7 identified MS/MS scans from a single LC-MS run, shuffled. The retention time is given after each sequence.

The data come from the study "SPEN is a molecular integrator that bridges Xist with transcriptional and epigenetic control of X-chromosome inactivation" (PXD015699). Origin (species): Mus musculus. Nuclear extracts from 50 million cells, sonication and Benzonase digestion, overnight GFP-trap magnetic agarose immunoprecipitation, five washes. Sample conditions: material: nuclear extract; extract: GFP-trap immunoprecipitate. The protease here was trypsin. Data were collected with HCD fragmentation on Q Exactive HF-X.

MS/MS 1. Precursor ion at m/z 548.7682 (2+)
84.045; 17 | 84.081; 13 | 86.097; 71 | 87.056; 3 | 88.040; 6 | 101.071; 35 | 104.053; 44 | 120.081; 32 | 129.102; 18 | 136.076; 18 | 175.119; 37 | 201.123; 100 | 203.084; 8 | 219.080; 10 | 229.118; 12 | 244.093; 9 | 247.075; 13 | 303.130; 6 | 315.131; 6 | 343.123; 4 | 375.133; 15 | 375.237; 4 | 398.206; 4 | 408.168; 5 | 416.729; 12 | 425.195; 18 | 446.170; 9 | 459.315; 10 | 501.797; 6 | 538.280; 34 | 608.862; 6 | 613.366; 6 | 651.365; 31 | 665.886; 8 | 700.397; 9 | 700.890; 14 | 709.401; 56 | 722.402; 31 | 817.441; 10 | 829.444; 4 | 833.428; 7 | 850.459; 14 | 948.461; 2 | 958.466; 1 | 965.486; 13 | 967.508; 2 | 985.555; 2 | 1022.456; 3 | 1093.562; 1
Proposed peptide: MDQAIIFCR - 0.99
Assigned peaks: 175.119 y1+ +R; 425.195 y3+ +FC; 538.280 y4+ +I; 651.365 y5+ +I; 722.402 y6+ +A; 850.459 y7+ +Q; 965.486 y8+ +D; 247.075 b2+ +MD; 375.133 b3+ +Q; 446.170 b4+ +A; 408.168 y3-NH3+; 833.428 y7-NH3+; 948.461 y8-NH3+; 219.080 a2+; 244.093 int(DQ); 315.131 int(DQA); 84.045 imm. Q-NH3; 86.097 imm. L/I; 88.040 imm. D; 101.071 imm. Q; 104.053 imm. M; 120.081 imm. F
tR = 60.2 min

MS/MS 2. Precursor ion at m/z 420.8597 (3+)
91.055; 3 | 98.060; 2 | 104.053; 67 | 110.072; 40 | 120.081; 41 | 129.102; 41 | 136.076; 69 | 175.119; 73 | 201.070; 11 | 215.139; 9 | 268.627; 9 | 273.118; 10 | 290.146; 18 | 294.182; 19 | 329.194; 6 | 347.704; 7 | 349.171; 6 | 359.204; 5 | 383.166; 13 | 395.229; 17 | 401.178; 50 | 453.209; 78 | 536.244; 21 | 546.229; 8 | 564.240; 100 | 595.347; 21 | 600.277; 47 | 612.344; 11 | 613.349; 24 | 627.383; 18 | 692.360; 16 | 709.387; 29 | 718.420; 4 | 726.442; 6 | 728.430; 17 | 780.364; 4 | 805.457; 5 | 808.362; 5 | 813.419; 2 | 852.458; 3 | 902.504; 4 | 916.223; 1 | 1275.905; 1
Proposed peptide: ERDYPFYDR - 0.99
Assigned peaks: 175.119 y1+ +R; 290.146 y2+ +D; 453.209 y3+ +Y; 600.277 y4+ +F; 349.171 y5++ +P; 401.178 b3+ +ERD; 564.240 b4+ +Y; 808.362 b6+ +PF; 273.118 y2-NH3+; 383.166 b3-H2O+; 546.229 b4-H2O+; 536.244 a4+; 780.364 a6+; 120.081 imm. F; 136.076 imm. Y
tR = 36.9 min

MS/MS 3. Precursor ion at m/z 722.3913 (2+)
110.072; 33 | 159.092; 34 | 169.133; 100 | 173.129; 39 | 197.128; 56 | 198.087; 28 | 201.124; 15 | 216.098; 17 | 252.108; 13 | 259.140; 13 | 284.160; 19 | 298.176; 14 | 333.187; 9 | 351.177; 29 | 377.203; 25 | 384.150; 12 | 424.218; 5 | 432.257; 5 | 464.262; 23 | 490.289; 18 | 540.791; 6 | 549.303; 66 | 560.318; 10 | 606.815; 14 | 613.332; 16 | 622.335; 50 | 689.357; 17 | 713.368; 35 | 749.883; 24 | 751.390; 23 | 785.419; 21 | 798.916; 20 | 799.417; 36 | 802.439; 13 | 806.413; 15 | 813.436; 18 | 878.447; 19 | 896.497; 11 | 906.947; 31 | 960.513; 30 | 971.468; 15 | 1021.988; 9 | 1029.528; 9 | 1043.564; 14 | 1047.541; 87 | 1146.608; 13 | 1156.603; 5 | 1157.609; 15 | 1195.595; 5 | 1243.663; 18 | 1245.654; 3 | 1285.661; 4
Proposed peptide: SLPVSGTLEQVASR - 0.99
Assigned peaks: 333.187 y3+ +ASR; 432.257 y4+ +V; 560.318 y5+ +Q; 689.357 y6+ +E; 802.439 y7+ +L; 960.513 y9+ +GT; 1047.541 y10+ +S; 1146.608 y11+ +V; 1243.663 y12+ +P; 622.335 y12++; 201.124 b2+ +SL; 298.176 b3+ +P; 785.419 y7-NH3+; 1029.528 y10-H2O+; 613.332 y12-H2O++; 173.129 a2+; 284.160 int(PVS)
Further peaks fit a co-eluting peptide: NVHLWTPTEGGSWNVDQRPFVGHTR/4 at m/z 723.36, with 351.177 b3+; 464.262 b4+; 751.390 b6+; 813.436 y7+
tR = 56.4 min

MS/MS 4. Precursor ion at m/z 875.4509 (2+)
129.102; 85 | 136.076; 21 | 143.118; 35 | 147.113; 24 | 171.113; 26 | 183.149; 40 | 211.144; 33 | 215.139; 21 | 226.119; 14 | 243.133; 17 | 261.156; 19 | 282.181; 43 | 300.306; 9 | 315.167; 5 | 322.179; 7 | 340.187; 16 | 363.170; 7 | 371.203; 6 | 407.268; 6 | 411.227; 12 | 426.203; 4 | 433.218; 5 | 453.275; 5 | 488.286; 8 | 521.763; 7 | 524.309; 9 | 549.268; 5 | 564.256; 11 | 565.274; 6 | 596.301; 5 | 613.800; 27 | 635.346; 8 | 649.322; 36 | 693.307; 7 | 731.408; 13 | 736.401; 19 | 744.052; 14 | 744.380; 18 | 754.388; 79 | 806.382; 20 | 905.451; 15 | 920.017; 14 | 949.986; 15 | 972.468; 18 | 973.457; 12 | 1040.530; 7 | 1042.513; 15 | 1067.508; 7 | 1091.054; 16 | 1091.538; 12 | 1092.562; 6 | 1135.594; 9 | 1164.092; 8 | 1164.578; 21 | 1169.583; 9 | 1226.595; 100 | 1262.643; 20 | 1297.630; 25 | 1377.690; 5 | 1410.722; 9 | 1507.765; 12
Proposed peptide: ELPIAPSHVLEMSGNR - 0.99
Assigned peaks: 433.218 y4+; 564.256 y5+ +M; 693.307 y6+ +E; 806.382 y7+ +L; 905.451 y8+ +V; 1042.513 y9+ +H; 521.763 y9++; 565.274 y10++ +S; 1226.595 y11+ +P; 613.800 y11++; 1297.630 y12+ +A; 649.322 y12++; 1410.722 y13+ +I; 1507.765 y14+ +P; 754.388 y14++; 243.133 b2+ +EL; 340.187 b3+ +P; 453.275 b4+ +I; 524.309 b5+ +A; 322.179 b3-H2O+; 215.139 a2+; 183.149 int(LP-CO); 211.144 int(LP); 282.181 int(PIA)
tR = 59.2 min

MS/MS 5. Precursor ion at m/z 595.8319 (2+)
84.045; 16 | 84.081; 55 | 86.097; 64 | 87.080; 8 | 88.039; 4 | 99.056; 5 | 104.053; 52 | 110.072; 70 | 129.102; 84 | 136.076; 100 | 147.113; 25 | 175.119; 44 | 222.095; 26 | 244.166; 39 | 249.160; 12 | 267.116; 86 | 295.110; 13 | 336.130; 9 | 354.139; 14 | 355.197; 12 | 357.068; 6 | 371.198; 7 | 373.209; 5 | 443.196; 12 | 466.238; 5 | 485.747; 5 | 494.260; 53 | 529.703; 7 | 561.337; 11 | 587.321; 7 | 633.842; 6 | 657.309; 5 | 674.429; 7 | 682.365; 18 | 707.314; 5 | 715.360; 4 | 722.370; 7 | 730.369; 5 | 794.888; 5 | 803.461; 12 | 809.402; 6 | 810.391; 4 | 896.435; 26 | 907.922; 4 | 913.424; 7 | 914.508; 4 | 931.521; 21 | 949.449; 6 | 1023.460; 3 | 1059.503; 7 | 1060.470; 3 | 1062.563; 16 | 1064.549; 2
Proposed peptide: KMQEISSLVR - 0.99
Assigned peaks: 175.119 y1+ +R; 561.337 y5+; 803.461 y7+ +EI; 931.521 y8+ +Q; 1062.563 y9+ +M; 587.321 parent-NH3++; 84.045 imm. E-H2O; 84.081 imm. K-NH3; 86.097 imm. L/I; 104.053 imm. M
Further peaks fit a co-eluting peptide: MYSSYSVEPK/2 at m/z 595.77, with 147.113 y1+; 244.166 y2+; 295.110 b2+; 373.209 y3+; 722.370 y6+; 809.402 y7+; 896.435 y8+; 1059.503 y9+
tR = 36.5 min

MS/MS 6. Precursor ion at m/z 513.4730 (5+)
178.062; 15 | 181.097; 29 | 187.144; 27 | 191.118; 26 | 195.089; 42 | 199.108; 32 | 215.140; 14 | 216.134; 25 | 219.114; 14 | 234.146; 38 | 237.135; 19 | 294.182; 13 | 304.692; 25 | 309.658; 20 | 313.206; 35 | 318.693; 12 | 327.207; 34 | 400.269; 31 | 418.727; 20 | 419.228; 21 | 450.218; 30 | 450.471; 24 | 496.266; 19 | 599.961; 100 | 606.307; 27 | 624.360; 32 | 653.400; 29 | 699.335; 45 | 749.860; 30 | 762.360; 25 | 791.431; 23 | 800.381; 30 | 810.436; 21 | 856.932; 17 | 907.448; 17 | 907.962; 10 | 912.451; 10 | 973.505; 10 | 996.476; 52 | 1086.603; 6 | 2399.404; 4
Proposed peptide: KVKEPAPTLTTGESKPHSGPGTESK - 0.99
Assigned peaks: 234.146 y2+ +SK; 309.658 y6++; 762.360 y8+ +SG; 450.218 y9++ +H; 996.476 y10+ +P; 606.307 y12++ +SK; 699.335 y14++ +GE; 749.860 y15++ +T; 800.381 y16++ +T; 856.932 y17++ +L; 907.448 y18++ +T; 653.400 b6+; 327.207 b6++; 973.505 b19++; 216.134 y2-H2O+; 318.693 b6-NH3++; 181.097 int(PT-H2O); 187.144 int(TL-CO); 199.108 int(PT); 215.140 int(TL)
tR = 23.6 min

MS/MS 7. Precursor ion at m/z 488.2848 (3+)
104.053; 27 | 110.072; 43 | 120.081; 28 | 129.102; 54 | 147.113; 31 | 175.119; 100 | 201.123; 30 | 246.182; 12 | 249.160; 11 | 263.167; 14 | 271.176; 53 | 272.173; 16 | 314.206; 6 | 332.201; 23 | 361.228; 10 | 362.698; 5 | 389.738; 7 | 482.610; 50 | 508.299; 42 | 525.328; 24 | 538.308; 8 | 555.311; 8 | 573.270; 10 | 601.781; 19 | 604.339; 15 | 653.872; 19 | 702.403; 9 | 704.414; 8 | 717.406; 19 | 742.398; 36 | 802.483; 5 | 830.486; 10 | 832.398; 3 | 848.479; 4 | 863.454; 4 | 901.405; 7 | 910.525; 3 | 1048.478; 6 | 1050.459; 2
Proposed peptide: RVVGWSGPVPRPR - 0.99
Assigned peaks: 175.119 y1+ +R; 272.173 y2+ +P; 525.328 y4+ +PR; 263.167 y4++; 361.228 y6++ +PV; 389.738 y7++ +G; 604.339 y11++; 653.872 y12++ +V; 742.398 b7+; 508.299 y4-NH3+; 704.414 y6-NH3+; 848.479 y8-NH3+; 120.081 b2-NH3++; 362.698 b7-H2O++; 482.610 parent-NH3+++
tR = 35.1 min